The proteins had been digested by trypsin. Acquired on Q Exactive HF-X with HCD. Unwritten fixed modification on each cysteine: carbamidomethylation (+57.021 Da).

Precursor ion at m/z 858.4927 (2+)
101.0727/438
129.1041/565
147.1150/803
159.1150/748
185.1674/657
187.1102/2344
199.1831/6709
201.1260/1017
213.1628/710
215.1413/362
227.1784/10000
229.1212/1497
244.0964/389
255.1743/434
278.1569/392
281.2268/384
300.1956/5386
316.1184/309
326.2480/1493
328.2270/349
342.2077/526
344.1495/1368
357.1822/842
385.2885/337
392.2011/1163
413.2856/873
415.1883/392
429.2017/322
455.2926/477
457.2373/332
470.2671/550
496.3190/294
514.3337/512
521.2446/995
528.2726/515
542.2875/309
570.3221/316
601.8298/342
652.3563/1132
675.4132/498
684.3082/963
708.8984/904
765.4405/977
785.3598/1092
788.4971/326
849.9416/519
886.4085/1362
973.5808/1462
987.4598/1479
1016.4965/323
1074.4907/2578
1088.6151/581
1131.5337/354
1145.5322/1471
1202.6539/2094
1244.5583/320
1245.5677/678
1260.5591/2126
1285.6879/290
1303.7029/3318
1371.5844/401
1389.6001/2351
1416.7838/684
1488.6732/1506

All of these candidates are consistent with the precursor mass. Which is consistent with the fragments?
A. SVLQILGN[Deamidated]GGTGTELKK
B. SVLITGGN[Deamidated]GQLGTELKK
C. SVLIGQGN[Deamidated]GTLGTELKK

B (SVLITGGN[Deamidated]GQLGTELKK). b and y ions with a match: 7 for A, 15 for B and 10 for C.

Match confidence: almost certain, 99%
Fragment annotation:
300.1956,b3
1303.7029,y13
187.1102,b2
1202.6539,y12
326.2480,internal VLI
973.5808,y9
652.3563,y13(2+)
765.4405,y15(2+)
708.8984,y14(2+)
413.2856,b4
147.1150,y1
159.1150,a2
1416.7838,y14
1088.6151,y10
129.1041,y1-18
514.3337,b5
675.4132,y6
101.0727,Q immonium
328.2270,internal LIT
601.8298,y12(2+)
385.2885,a4
788.4971,y7
496.3190,b5-18
1285.6879,y13-18